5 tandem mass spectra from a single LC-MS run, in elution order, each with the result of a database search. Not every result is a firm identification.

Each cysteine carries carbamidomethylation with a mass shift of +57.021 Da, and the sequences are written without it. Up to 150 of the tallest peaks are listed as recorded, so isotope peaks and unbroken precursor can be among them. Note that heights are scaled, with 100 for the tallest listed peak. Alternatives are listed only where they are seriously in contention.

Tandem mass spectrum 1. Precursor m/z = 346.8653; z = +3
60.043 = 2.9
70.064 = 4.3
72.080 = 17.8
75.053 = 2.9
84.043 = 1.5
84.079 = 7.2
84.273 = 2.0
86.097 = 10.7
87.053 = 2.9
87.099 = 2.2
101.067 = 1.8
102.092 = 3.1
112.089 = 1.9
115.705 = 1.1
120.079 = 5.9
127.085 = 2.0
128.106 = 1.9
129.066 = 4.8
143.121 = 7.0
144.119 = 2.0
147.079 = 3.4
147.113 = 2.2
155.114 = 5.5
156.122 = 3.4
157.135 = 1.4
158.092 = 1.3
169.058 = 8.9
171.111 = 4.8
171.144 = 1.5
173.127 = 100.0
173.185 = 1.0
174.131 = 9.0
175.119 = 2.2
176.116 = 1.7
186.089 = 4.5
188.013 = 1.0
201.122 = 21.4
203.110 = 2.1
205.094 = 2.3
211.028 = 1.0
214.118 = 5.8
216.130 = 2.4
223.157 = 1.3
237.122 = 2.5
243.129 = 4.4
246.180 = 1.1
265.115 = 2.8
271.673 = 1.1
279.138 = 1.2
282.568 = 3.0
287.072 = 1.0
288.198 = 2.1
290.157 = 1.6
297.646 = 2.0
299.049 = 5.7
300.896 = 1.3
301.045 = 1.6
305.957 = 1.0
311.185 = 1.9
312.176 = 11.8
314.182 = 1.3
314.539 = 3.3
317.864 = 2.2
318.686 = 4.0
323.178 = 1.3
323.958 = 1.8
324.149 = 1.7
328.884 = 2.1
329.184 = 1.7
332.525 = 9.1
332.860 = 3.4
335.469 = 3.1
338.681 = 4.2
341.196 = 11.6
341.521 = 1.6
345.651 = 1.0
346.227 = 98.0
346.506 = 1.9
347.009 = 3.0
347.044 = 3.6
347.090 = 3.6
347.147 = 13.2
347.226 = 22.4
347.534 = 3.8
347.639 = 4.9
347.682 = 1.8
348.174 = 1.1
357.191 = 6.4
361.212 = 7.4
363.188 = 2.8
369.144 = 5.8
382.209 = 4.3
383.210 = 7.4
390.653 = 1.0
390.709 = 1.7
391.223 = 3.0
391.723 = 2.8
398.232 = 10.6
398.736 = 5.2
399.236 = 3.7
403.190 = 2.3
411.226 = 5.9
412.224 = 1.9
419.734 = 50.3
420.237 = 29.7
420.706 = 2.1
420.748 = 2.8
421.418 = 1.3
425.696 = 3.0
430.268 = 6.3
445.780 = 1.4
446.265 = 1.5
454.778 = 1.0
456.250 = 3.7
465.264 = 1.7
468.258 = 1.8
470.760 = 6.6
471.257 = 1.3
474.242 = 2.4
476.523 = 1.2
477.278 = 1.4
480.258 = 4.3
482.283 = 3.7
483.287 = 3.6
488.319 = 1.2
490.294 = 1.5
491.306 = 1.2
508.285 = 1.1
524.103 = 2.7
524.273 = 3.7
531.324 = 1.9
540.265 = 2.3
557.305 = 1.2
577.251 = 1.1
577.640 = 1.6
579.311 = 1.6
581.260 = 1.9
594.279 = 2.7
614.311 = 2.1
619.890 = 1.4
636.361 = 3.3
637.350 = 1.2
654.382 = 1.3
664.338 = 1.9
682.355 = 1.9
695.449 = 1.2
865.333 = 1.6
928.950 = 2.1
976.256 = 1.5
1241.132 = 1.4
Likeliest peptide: SLGQK(carb)VAHR [fairly high]
Monoisotopic mass: 1037.5730 Da
Identified fragments: [(175.12, "y1"), (312.18, "y2"), (383.21, "y3"), (482.28, "y4"), (391.22, "y6++"), (419.73, "y7++"), (201.12, "b2"), (557.31, "b5"), (158.09, "y1-NH3"), (636.36, "y5-NH3"), (318.69, "y5-NH3++"), (411.23, "y7-NH3++"), (60.04, "a1"), (173.13, "a2"), (171.11, "int. LG"), (399.24, "int. QK(carb)V"), (72.08, "immonium V"), (84.04, "immonium Q-NH3"), (86.10, "immonium L/I"), (87.10, "immonium L/I 13C"), (174.13, "a2 13C"), (391.72, "y6++ 13C"), (420.24, "y7++ 13C")]

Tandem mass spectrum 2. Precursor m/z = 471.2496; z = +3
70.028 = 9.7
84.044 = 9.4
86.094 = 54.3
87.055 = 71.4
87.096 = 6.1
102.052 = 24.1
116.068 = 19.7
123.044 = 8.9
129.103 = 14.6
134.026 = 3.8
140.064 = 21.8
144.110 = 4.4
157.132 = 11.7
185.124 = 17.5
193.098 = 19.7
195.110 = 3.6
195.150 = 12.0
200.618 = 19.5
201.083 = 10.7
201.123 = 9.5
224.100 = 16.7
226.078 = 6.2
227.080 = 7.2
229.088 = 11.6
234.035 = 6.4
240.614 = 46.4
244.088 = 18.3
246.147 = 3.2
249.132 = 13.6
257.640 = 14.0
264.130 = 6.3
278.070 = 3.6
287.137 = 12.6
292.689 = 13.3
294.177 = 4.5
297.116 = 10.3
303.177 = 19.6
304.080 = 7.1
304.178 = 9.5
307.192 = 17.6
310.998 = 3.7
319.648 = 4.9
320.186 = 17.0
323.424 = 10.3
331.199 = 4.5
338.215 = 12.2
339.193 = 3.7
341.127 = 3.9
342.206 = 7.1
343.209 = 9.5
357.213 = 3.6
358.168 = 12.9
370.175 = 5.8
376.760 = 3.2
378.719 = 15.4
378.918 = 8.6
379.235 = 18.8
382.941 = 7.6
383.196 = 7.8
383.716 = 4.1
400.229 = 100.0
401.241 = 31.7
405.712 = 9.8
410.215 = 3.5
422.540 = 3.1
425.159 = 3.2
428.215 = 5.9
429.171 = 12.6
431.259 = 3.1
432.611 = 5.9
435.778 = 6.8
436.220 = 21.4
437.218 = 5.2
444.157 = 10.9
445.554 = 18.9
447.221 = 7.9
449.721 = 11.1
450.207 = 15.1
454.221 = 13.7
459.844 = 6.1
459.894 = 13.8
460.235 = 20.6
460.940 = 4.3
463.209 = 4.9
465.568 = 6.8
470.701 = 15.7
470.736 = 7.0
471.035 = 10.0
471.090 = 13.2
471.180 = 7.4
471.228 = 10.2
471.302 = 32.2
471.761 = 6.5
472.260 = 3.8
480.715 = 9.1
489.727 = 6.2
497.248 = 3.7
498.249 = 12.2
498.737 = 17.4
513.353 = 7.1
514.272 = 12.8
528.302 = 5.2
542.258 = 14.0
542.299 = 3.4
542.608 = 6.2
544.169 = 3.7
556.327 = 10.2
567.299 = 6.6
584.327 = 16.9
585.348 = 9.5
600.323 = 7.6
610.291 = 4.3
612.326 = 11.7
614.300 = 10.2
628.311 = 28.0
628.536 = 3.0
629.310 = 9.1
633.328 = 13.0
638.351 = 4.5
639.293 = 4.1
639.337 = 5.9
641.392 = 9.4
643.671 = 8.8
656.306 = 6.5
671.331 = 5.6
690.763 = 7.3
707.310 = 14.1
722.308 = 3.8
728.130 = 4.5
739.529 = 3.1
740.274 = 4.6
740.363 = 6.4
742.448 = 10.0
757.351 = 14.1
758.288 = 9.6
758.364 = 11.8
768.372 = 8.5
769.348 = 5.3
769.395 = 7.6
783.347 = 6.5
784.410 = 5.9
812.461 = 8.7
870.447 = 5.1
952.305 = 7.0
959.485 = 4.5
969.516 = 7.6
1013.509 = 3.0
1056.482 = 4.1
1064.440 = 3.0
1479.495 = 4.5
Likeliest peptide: IAK(carb)DLAENNPGAR [fairly high]
Monoisotopic mass: 1410.7215 Da
Identified fragments: [(303.18, "y3"), (400.23, "y4"), (200.62, "y4++"), (514.27, "y5"), (257.64, "y5++"), (628.31, "y6"), (757.35, "y7"), (1056.48, "y10"), (614.30, "y11++"), (584.33, "b5"), (784.41, "b7"), (383.20, "y4-NH3"), (497.25, "y5-NH3"), (370.18, "y7-H2O++"), (338.22, "b3-H2O"), (454.22, "b4-NH3"), (638.35, "b6-NH3"), (498.25, "b9-NH3++"), (157.13, "a2"), (465.57, "parent-NH3+++"), (358.17, "int. AK(carb)D"), (428.22, "int. LAEN"), (429.17, "int. AENN"), (84.04, "immonium E-H2O"), (86.09, "immonium L/I"), (87.06, "immonium N"), (87.10, "immonium L/I 13C"), (304.18, "y3 13C"), (629.31, "y6 13C")]

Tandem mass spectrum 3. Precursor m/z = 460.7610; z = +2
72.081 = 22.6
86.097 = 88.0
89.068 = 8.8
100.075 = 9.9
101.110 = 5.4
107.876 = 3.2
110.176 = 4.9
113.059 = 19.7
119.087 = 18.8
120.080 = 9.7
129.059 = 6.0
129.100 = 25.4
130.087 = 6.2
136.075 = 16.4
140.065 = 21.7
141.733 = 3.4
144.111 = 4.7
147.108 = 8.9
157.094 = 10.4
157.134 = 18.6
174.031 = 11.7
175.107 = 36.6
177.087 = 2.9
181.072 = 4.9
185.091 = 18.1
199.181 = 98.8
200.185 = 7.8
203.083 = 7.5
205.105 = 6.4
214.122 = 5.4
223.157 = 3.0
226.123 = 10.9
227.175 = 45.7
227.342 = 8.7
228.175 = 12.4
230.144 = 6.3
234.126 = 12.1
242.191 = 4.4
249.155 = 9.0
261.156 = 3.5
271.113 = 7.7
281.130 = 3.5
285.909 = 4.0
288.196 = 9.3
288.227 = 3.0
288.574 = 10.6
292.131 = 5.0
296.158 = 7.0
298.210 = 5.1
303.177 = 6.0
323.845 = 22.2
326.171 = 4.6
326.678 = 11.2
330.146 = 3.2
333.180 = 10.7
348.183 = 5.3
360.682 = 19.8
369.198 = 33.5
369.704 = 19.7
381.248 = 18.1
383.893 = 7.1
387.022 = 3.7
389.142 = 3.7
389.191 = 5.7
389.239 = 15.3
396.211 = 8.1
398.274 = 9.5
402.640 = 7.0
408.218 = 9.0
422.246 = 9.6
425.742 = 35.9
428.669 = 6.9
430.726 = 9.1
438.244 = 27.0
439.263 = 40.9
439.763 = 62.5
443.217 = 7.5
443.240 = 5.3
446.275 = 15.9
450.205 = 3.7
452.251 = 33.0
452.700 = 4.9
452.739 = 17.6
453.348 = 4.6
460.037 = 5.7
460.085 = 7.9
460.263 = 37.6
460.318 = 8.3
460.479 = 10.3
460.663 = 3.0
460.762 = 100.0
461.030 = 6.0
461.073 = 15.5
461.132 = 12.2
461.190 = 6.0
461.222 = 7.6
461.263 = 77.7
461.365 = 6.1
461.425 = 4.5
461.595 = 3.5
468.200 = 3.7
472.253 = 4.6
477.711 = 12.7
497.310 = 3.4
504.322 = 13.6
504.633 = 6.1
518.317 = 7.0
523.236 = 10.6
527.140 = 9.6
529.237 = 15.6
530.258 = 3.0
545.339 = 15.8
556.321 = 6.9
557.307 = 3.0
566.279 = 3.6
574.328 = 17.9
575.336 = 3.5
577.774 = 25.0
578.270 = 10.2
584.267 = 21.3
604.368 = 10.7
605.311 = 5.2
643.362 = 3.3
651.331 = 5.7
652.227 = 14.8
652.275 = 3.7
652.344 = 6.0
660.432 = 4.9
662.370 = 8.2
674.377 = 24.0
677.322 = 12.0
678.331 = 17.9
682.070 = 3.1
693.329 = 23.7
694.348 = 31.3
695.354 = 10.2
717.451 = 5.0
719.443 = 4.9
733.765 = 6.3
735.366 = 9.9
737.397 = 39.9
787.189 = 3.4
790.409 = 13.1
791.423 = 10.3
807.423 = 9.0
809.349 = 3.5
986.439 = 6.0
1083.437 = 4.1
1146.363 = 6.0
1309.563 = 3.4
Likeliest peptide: LLK(carb)DFNK [very low]
Identified fragments: [(261.16, "y2"), (408.22, "y3"), (694.35, "y5"), (807.42, "y6"), (227.18, "b2"), (398.27, "b3"), (129.10, "y1-H2O"), (130.09, "y1-NH3"), (677.32, "y5-NH3"), (790.41, "y6-NH3"), (381.25, "b3-NH3"), (199.18, "a2"), (452.25, "parent-NH3++"), (460.76, "parent++"), (86.10, "immonium L/I"), (120.08, "immonium F"), (200.19, "a2 13C"), (695.35, "y5 13C")]

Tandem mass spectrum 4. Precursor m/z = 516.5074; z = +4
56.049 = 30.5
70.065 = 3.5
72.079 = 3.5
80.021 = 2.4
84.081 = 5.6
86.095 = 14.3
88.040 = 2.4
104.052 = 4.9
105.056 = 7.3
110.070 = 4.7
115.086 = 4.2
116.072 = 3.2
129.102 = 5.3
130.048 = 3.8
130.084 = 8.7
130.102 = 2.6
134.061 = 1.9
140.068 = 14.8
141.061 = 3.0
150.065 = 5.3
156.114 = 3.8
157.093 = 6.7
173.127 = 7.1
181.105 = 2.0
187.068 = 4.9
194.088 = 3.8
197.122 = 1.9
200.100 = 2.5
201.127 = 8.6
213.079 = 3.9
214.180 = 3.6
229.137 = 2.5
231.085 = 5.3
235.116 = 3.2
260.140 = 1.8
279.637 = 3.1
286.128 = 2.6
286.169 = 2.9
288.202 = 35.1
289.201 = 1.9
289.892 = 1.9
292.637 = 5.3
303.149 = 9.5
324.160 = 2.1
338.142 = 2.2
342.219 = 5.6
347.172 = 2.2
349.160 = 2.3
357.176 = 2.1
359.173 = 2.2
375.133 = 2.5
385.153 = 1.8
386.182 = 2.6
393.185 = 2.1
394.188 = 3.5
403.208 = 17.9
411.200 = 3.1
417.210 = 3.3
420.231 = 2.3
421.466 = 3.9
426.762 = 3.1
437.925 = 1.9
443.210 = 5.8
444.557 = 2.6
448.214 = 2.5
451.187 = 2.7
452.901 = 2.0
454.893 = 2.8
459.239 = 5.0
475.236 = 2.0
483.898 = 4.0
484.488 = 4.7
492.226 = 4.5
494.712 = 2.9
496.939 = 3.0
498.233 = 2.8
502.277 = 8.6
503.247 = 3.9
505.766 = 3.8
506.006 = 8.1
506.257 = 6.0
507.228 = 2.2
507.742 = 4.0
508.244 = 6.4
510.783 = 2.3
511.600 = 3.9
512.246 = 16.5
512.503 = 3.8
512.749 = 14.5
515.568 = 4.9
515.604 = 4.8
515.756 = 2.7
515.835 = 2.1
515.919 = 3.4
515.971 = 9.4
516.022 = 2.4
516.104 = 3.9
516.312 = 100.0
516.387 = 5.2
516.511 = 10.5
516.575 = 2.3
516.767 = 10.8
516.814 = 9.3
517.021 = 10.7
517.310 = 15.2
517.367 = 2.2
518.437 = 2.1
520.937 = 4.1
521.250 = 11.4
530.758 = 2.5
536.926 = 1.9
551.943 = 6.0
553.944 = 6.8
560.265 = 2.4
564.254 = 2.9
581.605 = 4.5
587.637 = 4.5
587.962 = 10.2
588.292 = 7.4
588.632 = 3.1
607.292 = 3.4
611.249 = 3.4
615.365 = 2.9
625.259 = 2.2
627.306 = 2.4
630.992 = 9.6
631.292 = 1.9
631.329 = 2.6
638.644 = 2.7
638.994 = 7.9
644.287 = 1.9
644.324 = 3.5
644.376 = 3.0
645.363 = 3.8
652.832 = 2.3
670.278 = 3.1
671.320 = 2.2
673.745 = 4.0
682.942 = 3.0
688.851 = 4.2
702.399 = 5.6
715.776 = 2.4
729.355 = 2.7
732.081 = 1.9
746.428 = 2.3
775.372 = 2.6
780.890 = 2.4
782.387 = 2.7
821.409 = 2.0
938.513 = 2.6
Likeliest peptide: MK(carb)TVGEAHETPHSLVPMR [medium]; (carb)-MKTVGEAHETPHSLVPMR [very low]
Same sequence; the site is what is uncertain.
Identified fragments, taking the likeliest candidate: [(403.21, "y3"), (502.28, "y4"), (615.37, "y5"), (702.40, "y6"), (420.23, "y7++"), (780.89, "y14++"), (553.94, "y15+++"), (587.64, "y16+++"), (303.15, "b2"), (564.25, "b10++"), (521.25, "b14+++"), (821.41, "y15-H2O++"), (286.13, "b2-NH3"), (386.18, "b3-H2O"), (194.09, "b3-NH3++"), (671.32, "b6-H2O"), (512.25, "parent-NH3++++"), (516.51, "parent++++"), (338.14, "int. EAH"), (357.18, "int. VGEA"), (70.07, "immonium P"), (72.08, "immonium V"), (86.10, "immonium L/I"), (104.05, "immonium M"), (110.07, "immonium H"), (516.77, "parent++++ 13C"), (517.02, "parent++++ 13C2")]

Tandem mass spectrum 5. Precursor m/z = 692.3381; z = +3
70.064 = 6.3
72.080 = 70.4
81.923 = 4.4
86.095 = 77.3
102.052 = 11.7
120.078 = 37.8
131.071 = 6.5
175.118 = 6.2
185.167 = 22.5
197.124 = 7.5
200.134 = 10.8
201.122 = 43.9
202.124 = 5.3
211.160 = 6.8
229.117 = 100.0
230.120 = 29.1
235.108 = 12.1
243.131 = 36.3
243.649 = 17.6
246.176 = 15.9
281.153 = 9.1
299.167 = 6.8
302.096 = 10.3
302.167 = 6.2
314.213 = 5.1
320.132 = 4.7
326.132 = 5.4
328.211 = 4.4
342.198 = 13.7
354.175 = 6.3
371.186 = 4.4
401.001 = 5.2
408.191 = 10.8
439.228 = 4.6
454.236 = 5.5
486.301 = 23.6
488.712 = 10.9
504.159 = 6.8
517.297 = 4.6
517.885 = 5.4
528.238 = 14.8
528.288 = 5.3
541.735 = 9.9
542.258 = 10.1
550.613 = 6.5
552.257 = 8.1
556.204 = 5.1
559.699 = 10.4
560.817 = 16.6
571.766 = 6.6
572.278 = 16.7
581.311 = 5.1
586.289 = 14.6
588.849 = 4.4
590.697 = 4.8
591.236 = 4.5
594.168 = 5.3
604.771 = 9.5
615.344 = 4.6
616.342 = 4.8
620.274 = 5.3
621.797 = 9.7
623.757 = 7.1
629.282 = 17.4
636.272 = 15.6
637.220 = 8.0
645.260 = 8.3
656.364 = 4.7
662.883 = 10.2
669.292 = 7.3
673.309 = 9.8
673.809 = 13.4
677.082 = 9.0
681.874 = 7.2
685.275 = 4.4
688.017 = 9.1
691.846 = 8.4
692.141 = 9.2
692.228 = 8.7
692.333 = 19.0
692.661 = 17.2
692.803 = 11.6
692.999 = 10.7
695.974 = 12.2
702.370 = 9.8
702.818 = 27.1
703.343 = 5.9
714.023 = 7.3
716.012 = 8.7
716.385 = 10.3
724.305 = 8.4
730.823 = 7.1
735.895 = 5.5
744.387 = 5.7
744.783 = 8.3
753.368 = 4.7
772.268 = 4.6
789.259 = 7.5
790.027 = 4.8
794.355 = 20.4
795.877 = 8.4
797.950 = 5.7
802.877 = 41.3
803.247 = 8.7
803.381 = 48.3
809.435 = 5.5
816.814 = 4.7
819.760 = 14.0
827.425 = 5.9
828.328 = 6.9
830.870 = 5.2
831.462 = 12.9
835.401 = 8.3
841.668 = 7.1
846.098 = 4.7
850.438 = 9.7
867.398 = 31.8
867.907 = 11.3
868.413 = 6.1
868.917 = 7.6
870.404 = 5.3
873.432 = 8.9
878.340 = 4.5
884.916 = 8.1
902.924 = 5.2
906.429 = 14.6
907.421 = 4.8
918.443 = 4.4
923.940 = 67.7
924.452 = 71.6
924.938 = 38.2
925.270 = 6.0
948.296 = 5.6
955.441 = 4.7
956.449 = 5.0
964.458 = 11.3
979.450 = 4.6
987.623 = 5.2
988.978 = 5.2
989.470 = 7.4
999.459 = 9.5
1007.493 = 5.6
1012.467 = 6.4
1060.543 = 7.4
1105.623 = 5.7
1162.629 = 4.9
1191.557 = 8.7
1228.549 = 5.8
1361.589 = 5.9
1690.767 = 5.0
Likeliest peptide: VEIESLFDGVDFSEPLTR and a sodium ion in place of a proton (+21.982 Da), position not fixed by the fragments [fairly high]
Identified fragments: [(175.12, "y1"), (486.30, "y4"), (243.65, "y4++"), (615.34, "y5"), (702.37, "y6"), (964.46, "y8"), (629.28, "y11++"), (702.82, "y12++"), (802.88, "y14++"), (867.40, "y15++"), (923.94, "y16++"), (229.12, "b2"), (342.20, "b3"), (955.44, "b8"), (1012.47, "b9"), (299.17, "y5-H2O++"), (620.27, "y11-H2O++"), (794.36, "y14-NH3++"), (979.45, "y17-H2O++"), (201.12, "a2"), (692.33, "parent+++"), (235.11, "int. FS"), (243.13, "int. EI"), (70.06, "immonium P"), (72.08, "immonium V"), (86.10, "immonium L/I"), (120.08, "immonium F"), (202.12, "a2 13C"), (230.12, "b2 13C"), (692.66, "parent+++ 13C"), (693.00, "parent+++ 13C2"), (803.38, "y14++ 13C"), (867.91, "y15++ 13C"), (868.41, "y15++ 13C2"), (868.92, "y15++ 13C3"), (956.45, "b8 13C")]

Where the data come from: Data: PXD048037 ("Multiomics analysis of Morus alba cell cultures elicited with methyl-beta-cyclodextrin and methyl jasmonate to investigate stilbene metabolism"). Material from Morus alba was analysed. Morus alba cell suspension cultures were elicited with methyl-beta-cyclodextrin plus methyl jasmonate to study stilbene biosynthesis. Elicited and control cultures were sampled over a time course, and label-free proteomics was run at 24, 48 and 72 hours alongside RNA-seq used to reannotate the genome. Lyophilized cells washed, phenol protein extraction, methanol/ammonium acetate precipitation, trypsin digestion, C18 cleanup; Agilent 1290 UHPLC with AdvanceBio Peptide mapping column, 3-40% ACN gradient, 6550 iFunnel Q-TOF, Auto MS/MS top 20, label-free. Sample conditions: material: suspension culture cells; extract: total protein, phenol extraction, tryptic digest. Protein digestion was performed with trypsin. How were the spectra acquired? On 6550 iFunnel Q-TOF LC/MS, using CID.